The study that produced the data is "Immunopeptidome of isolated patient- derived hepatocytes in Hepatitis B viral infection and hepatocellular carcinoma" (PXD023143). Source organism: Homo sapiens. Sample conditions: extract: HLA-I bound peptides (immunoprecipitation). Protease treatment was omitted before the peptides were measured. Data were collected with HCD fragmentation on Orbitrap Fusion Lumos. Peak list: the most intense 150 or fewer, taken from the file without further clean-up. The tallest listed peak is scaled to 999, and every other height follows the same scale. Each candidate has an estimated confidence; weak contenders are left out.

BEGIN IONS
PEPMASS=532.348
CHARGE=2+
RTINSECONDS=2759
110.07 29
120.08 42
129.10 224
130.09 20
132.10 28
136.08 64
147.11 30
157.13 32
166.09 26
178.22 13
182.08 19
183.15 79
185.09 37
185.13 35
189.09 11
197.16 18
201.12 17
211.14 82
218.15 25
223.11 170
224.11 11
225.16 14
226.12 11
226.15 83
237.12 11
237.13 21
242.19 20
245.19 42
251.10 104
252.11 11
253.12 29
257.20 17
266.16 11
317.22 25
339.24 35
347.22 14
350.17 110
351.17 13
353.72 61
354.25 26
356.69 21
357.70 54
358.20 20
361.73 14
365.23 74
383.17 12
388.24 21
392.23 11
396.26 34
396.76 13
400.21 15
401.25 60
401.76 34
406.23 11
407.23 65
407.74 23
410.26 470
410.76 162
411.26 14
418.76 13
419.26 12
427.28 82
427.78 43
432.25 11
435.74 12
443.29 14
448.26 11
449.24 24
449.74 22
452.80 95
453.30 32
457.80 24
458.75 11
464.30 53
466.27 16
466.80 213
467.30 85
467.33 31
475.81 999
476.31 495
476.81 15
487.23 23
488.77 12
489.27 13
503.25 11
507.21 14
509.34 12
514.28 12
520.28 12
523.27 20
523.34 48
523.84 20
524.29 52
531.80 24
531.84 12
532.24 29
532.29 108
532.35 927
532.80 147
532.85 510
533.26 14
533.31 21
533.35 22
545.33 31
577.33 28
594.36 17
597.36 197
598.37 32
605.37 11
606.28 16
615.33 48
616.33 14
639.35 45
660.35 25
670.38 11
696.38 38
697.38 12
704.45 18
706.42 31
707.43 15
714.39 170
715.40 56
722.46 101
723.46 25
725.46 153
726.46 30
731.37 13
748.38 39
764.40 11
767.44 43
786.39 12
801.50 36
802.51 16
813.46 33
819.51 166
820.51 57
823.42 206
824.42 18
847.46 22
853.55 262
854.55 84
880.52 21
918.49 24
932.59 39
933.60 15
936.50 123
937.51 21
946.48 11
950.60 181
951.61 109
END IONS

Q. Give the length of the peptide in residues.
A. 10 amino acid residues.

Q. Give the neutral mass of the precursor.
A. 1062.681 Da; that is (m/z − 1.00728) times 2.

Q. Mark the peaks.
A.
132.10,y1
245.19,y2
443.29,y4
597.36,y6
725.46,y7
853.55,y8
427.28,y8 2+
950.60,y9
475.81,y9 2+
211.14,b2
339.24,b3
467.33,b4
819.51,b8
410.26,b8 2+
932.59,b9
466.80,b9 2+
418.76,y8-NH3 2+
801.50,b8-H2O
401.25,b8-H2O 2+
457.80,b9-H2O 2+
183.15,a2
523.34,p-H2O 2+
532.35,p 2+
226.15,int PK
257.20,int KK
354.25,int PKK
466.27,int PGPTI
401.76,b8-H2O 2+ M+1
410.76,b8 2+ M+1
411.26,b8 2+ M+2
419.26,y8-NH3 2+ M+1
427.78,y8 2+ M+1
467.30,b9 2+ M+1
476.31,y9 2+ M+1
476.81,y9 2+ M+2
523.84,p-H2O 2+ M+1
532.85,p 2+ M+1
533.35,p 2+ M+2
598.37,y6 M+1
726.46,y7 M+1
802.51,b8-H2O M+1
820.51,b8 M+1
854.55,y8 M+1
933.60,b9 M+1
951.61,y9 M+1

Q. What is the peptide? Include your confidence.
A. LPKKPGPTIL
How sure: secure
Probably co-isolated: KLYDIDVAK/2 at m/z 532.80, with y1 147.11, y2 218.15, b2 242.19, y3 317.22, y4 432.25, b4 520.28, y5 545.33, y6 660.35, b6 748.38, y7 823.42, b7 847.46, b8 918.49, y8 936.50